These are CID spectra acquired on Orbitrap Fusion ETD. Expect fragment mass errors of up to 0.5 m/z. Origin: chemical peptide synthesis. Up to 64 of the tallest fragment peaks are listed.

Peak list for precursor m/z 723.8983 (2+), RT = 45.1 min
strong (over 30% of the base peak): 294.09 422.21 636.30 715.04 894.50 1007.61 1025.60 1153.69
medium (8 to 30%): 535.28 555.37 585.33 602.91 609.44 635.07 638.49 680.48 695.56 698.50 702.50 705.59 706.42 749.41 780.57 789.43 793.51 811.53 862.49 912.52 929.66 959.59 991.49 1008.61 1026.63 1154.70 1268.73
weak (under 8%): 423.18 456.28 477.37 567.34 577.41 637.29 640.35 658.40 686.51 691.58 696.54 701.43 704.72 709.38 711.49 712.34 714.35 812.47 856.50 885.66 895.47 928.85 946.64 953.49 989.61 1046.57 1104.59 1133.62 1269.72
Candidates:
  VAATLEILTLKDC(+57.02) - 99%
PTMs: carbamidomethylation on C13
Molecular formula: C63H111N15O21S
Precursor error: +1.4 ppm
Explained intensity: 74%
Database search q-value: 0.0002
Observed mass: 1445.782 Da
Specificity: one end was not made by the enzyme
Stretches of unproven order: V1-T4
Fragment annotation: y2 at 294.09; y3 at 422.21; y4 at 535.28; y5 at 636.30; y6 at 749.41; y7 at 862.49; y8 at 991.49; y9 at 1104.59; b5 at 456.28; b6 at 585.33; b7 at 698.50; b8 at 811.53; b9 at 912.52; b10 at 1025.60; b11 at 1153.69; b11²⁺ at 577.41; b12 at 1268.73; b12²⁺ at 635.07; b6-H2O at 567.34; b7-H2O at 680.48; b8-H2O at 793.51; b9-H2O at 894.50; b10-H2O at 1007.61; precursor-H2O²⁺ at 715.04; y3 iso1 at 423.18; y5 iso1 at 637.29; b8 iso1 at 812.47; b9-H2O iso1 at 895.47; b10-H2O iso1 at 1008.61; b10 iso1 at 1026.63; b11 iso1 at 1154.70; b12 iso1 at 1269.72